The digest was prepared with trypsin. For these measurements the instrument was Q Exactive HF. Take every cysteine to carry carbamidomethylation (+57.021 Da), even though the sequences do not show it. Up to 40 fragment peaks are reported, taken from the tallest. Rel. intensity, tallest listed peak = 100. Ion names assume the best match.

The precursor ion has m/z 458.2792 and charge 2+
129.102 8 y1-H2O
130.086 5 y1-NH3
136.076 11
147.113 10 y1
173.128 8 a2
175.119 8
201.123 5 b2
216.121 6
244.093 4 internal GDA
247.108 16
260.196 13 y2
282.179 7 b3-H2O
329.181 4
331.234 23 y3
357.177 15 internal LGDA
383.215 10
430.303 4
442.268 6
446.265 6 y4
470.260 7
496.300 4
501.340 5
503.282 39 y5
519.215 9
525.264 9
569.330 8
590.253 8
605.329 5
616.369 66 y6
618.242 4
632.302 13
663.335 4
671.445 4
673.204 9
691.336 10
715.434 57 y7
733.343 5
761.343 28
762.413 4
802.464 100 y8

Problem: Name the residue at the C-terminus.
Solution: K, that is, lysine.

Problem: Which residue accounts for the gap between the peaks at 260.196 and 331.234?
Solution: The two peaks differ by 71.038; this matches alanine (A), residue mass 71.037.

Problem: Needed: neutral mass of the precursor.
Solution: Neutral mass = 2 × (m/z − 1.00728) = 914.544 Da.

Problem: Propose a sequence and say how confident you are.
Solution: ISVLGDALK
Confidence: near certain, 99%

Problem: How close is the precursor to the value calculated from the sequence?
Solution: Theory gives m/z 458.2791; the error is then +0.2 ppm.

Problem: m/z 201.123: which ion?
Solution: It is b2 at m/z 201.123: the first 2 residues (IS), charge 1+.

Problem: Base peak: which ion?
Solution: The m/z 802.464 peak is y8, meaning the last 8 residues (SVLGDALK), charge 1+.

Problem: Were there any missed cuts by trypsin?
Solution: None present.